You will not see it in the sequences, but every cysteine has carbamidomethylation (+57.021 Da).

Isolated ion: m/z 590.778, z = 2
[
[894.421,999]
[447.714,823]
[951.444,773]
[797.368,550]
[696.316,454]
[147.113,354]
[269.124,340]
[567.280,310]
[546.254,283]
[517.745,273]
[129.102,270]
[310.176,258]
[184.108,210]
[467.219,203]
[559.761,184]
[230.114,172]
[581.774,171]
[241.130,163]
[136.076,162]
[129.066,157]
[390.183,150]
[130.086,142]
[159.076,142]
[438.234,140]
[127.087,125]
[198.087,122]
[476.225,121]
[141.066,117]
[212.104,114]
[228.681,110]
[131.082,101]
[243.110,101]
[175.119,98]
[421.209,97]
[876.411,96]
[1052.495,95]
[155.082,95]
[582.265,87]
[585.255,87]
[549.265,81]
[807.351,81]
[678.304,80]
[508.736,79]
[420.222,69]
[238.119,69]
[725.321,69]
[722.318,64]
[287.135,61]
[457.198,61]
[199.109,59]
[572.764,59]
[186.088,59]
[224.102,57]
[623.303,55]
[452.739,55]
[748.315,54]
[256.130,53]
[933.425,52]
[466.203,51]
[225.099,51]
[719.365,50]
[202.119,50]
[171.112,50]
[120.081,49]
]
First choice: AGTGPTEEQYK
Conf.: very high, 99%
Explained intensity: 81%; Cleavages seen: 9 of 10; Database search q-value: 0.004; Precursor neutral mass: 1179.541 Da; Peptide ends: one end was not made by the enzyme; Residues the ladder does not order: A1-G2
Ion assignments:
| m/z | ion |
|---|---|
| 147.113 | y_1 |
| 310.176 | y_2 |
| 438.234 | y_3 |
| 567.280 | y_4 |
| 696.316 | y_5 |
| 797.368 | y_6 |
| 894.421 | y_7 |
| 447.714 | y_7++ |
| 951.444 | y_8 |
| 476.225 | y_8++ |
| 1052.495 | y_9 |
| 129.066 | b_2 |
| 230.114 | b_3 |
| 287.135 | b_4 |
| 129.102 | y_1-H2O |
| 130.086 | y_1-NH3 |
| 420.222 | y_3-H2O |
| 421.209 | y_3-NH3 |
| 549.265 | y_4-H2O |
| 678.304 | y_5-H2O |
| 390.183 | y_6-H2O++ |
| 876.411 | y_7-H2O |
| 933.425 | y_8-H2O |
| 517.745 | y_9-H2O++ |
| 546.254 | y_10-H2O++ |
| 212.104 | b_3-H2O |
| 269.124 | b_4-H2O |
| 202.119 | a_3 |
| 581.774 | precursor-H2O++ |
| 582.265 | precursor-NH3++ |
| 127.087 | internal GP-CO |
| 131.082 | internal GT-CO |
| 141.066 | internal GT-H2O |
| 155.082 | internal GP |
| 159.076 | internal GT |
| 171.112 | internal PT-CO |
| 199.109 | internal PT |
| 238.119 | internal TGP-H2O |
| 256.130 | internal TGP |
| 585.255 | internal PTEEQ |
| 748.315 | internal PTEEQY |
| 136.076 | imm. Y |

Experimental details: The digesting enzyme was trypsin. Acquired on Q Exactive HF with HCD.